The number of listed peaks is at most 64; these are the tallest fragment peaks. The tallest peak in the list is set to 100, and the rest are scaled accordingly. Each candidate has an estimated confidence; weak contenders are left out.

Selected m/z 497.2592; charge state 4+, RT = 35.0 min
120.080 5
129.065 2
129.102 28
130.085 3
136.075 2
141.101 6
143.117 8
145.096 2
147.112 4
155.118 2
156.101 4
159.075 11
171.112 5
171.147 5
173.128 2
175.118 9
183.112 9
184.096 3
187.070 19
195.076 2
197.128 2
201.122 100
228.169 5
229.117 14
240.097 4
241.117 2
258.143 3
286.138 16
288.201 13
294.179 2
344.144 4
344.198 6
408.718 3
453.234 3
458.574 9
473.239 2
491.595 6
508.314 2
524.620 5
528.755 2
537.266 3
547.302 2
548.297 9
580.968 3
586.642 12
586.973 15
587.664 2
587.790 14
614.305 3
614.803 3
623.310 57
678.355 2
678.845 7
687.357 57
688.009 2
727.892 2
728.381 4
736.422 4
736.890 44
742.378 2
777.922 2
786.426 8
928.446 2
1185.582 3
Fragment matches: 143.117 [int AV-CO], 159.075 [int DA-CO], 171.112 [int AV], 175.118 [y1], 187.070 [int DA], 201.122 [a2], 228.169 [int VK], 229.117 [b2], 286.138 [int DAV], 288.201 [y2], 344.144 [b3], 344.198 [y5 2+], 408.718 [y6 2+], 458.574 [y11 3+], 473.239 [y7 2+], 491.595 [y12 3+], 524.620 [y13 3+], 528.755 [y8-NH3 2+], 537.266 [y8 2+], 548.297 [y14 3+], 586.642 [y15 3+], 586.973 [y15 3+ isotope], 587.790 [y9 2+], 614.305 [y10-H2O 2+], 614.803 [y10-NH3 2+], 623.310 [y10 2+], 678.355 [y11-H2O 2+], 678.845 [y11-NH3 2+], 687.357 [y11 2+], 727.892 [y12-H2O 2+], 728.381 [y12-NH3 2+], 736.890 [y12 2+], 786.426 [y13 2+], 928.446 [y7-NH3]
Proposed sequence: DLDAVVKATQEENRELR
Assignment confidence: 99%
Mods: none; Theoretical neutral mass: 1985.0178 Da; Share of listed intensity explained: 81%; Cleavages seen: 13 of 16; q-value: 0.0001; Protein: Transforming acidic coiled-coil-containing protein 3 (TACC3, Q9Y6A5); Position in protein: 643-659; Taxon: Homo sapiens; Observed mass: 1985.008 Da; Order taken from the database: D1-L2, N13-E15

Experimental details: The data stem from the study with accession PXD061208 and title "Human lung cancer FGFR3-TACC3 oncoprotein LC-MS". Source organism: Homo sapiens. Conditions of this sample: strain: A549; material: cell lysate immunoprecipitate; extract: anti-FLAG immunoprecipitation. The proteins were cleaved with trypsin. Instrument: Orbitrap Exploris 480 (fragmentation by HCD).